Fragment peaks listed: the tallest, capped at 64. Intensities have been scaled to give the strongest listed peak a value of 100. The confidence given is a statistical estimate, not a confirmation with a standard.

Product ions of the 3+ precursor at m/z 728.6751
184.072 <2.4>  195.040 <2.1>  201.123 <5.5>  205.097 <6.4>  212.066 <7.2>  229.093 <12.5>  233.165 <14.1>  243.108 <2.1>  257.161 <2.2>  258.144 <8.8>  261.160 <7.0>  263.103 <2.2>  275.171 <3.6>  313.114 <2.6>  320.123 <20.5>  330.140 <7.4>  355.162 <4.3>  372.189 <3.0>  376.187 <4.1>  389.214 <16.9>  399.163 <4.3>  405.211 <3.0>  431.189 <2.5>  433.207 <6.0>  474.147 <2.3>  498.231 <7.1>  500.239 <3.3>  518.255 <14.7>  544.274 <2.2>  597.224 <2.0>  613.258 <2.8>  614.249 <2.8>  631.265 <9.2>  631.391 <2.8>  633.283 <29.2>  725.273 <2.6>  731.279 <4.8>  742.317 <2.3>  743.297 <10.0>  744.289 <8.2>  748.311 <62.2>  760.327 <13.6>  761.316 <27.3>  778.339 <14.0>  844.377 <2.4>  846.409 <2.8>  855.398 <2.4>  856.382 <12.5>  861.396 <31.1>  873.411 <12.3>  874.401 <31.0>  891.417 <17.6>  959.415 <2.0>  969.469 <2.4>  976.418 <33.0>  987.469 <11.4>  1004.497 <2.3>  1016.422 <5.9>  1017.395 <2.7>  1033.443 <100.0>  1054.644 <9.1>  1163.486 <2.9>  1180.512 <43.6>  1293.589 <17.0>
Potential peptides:
#1 NNTSVDFILFGDIDDENQK (0.99)
Formula: C94H142N24O36
Precursor mass error: +0.7 ppm
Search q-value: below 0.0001
Identified fragments:
mz,ion
205.097,int(FG)
212.066,b(2)-NH3+
229.093,b(2)+
233.165,int(FI-CO)
243.108,int(NQ)
257.161,y(2)-H2O+
258.144,y(2)-NH3+
261.160,int(FI)
263.103,int(DF)
275.171,y(2)+
313.114,b(3)-NH3+
320.123,int(FGD)
330.140,b(3)+
372.189,y(3)-NH3+
376.187,int(DFI)
389.214,y(3)+
399.163,b(4)-H2O+
433.207,int(LFGD)
474.147,int(DDEN)
498.231,b(5)-H2O+
500.239,y(4)-H2O+
518.255,y(4)+
613.258,b(6)-H2O+
614.249,b(6)-NH3+
631.265,b(6)+
633.283,y(5)+
731.279,y(6)-NH3+
748.311,y(6)+
760.327,b(7)-H2O+
761.316,b(7)-NH3+
778.339,b(7)+
844.377,y(7)-NH3+
861.396,y(7)+
873.411,b(8)-H2O+
874.401,b(8)-NH3+
891.417,b(8)+
969.469,y(17)-H2O++
976.418,y(8)+
987.469,b(9)-NH3+
1004.497,b(9)+
1016.422,y(9)-NH3+
1033.443,y(9)+
1163.486,y(10)-NH3+
1180.512,y(10)+
1293.589,y(11)+

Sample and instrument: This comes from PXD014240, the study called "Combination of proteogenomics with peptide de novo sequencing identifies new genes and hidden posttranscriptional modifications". Sample species: Sordaria macrospora. The sample: strain: R19027 (wild type); genotype: wild type; genome: PRJNA391581; material: mycelium; time: 7 days; medium: BMM liquid medium; method: trypsin digestion, pH 8. The digest was prepared with trypsin.